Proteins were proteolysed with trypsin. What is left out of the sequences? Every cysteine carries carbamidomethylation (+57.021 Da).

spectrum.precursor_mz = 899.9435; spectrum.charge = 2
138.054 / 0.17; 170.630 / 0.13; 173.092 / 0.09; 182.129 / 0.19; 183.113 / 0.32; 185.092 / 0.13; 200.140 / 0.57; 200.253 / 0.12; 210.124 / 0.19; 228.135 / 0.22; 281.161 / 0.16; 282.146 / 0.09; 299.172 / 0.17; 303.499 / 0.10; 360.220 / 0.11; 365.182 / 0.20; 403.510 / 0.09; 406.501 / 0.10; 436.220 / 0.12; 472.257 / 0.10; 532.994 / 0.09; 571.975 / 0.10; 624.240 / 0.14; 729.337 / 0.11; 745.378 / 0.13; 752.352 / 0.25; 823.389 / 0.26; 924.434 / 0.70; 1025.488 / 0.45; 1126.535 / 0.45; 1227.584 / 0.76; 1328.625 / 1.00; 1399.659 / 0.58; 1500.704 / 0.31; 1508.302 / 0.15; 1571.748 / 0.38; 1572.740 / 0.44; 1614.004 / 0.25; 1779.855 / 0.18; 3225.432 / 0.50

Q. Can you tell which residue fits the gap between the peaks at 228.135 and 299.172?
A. Taking the difference yields 71.037, in agreement with alanine (A), residue mass 71.037.

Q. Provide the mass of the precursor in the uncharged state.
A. Taking the proton mass 1.00728 off the m/z and then multiplying by 2 gives 1797.872 Da.

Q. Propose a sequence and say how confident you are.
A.
- QVATATTTTTATTGGSSSR (99%)

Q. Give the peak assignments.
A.
- 436.22: y_4
- 752.35: y_8
- 823.39: y_9
- 924.43: y_10
- 1025.49: y_11
- 1126.54: y_12
- 1227.58: y_13
- 1328.63: y_14
- 1399.66: y_15
- 1500.70: y_16
- 1571.75: y_17
- 228.14: b_2
- 299.17: b_3
- 210.12: b_2-H2O
- 281.16: b_3-H2O
- 282.15: b_3-NH3
- 200.14: a_2
- 173.09: int AT
- 1572.74: y_17 13C

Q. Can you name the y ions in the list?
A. y4, y8, y9, y10, y11, y12, y13, y14, y15, y16 and y17.

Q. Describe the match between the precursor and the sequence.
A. The error is +1.1 ppm, given a calculated m/z of 899.9425.

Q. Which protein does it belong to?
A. HEAT repeat-containing protein 5B (A0A3Q0KPG9), residues 492 to 510.